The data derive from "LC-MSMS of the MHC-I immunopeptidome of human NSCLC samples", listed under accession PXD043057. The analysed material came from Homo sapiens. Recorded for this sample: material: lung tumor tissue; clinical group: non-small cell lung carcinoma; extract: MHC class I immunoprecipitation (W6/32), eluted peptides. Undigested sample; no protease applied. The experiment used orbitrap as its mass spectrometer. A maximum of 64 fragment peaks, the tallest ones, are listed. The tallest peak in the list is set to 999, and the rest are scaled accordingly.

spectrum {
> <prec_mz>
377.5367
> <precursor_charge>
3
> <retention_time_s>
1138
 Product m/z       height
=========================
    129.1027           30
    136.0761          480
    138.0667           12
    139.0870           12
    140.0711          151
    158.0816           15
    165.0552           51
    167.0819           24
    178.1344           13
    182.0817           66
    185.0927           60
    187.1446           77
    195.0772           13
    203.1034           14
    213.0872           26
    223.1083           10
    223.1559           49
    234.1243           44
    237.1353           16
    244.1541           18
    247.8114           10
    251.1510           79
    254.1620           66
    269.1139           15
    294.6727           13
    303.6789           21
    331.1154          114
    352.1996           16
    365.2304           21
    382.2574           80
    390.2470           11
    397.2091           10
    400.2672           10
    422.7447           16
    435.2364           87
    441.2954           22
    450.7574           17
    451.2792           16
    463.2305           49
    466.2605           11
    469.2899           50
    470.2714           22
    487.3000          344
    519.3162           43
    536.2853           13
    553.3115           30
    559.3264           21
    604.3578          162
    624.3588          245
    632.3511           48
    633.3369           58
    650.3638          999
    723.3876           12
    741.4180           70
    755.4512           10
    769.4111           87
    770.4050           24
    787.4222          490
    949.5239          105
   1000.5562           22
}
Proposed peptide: ETIHPRKSY (99%)
Mods: none; Molecular formula: C50H79N15O15; Mass error: +0.2 ppm; Source protein: Pre-mRNA-processing-splicing factor 8 (PRPF8, Q6P2Q9); Order not shown by the fragments: E1-T2
What each peak is:
Y immonium: 136.08
y1: 182.08
a2: 203.10
b2-H2O: 213.09
int(IH-CO): 223.16
int(IH): 251.15
int(PR): 254.16
y2: 269.11
int(TIH): 352.20
int(PRK): 382.26
y3: 397.21
b7-H2O 2+: 422.74
y7 2+: 450.76
b4-H2O: 463.23
b8-H2O 2+: 466.26
int(PRKS): 469.29
int(HPRK): 519.32
y4-NH3: 536.29
y4: 553.31
y5-H2O: 632.35
y5-NH3: 633.34
y5: 650.36
y6-H2O: 769.41
y6: 787.42
b8: 949.52